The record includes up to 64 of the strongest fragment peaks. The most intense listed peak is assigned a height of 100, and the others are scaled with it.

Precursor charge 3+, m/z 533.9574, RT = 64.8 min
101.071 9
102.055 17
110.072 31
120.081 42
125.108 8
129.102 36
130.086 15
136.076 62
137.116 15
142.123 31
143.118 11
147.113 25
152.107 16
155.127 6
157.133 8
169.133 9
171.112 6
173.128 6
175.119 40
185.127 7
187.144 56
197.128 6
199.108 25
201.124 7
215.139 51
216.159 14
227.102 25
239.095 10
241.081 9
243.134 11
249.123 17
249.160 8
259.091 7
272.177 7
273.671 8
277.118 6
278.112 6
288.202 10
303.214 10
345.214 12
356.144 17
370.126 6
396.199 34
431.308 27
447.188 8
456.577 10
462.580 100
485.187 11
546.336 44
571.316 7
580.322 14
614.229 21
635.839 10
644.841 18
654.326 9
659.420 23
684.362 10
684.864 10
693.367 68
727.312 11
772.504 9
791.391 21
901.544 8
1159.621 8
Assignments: 175.119 (y(1) +R) | 303.214 (y(2) +K) | 431.308 (y(3) +K) | 216.159 (y(3)^2) | 546.336 (y(4) +N(+0.98)) | 273.671 (y(4)^2) | 659.420 (y(5) +L) | 772.504 (y(6) +I) | 901.544 (y(7) +E) | 1159.621 (y(9) +EE) | 580.322 (y(9)^2) | 644.841 (y(10)^2 +E) | 693.367 (y(11)^2 +P) | 462.580 (y(11)^3) | 215.139 (b(2) +LT) | 571.316 (y(9)-H2O^2) | 635.839 (y(10)-H2O^2) | 684.362 (y(11)-H2O^2) | 197.128 (b(2)-H2O) | 187.144 (a(2)) | 356.144 (int PEE) | 485.187 (int PEEE) | 614.229 (int PEEEE) | 727.312 (int PEEEEI) | 102.055 (E immonium) | 684.864 (y(11)-H2O^2 iso1)
Sequence: LTPEEEEILN(+0.98)KKR [99%]
Mods: deamidation on N10
Explained intensity: 51%
Protein: Small ribosomal subunit protein eS8 (RPS8, P62241)
Neutral mass: 1598.850 Da
Order not fixed by the main ion series: L1-T2

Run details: The sample was sourced from Homo sapiens. Proteins were digested with trypsin. Fragmentation mode: HCD.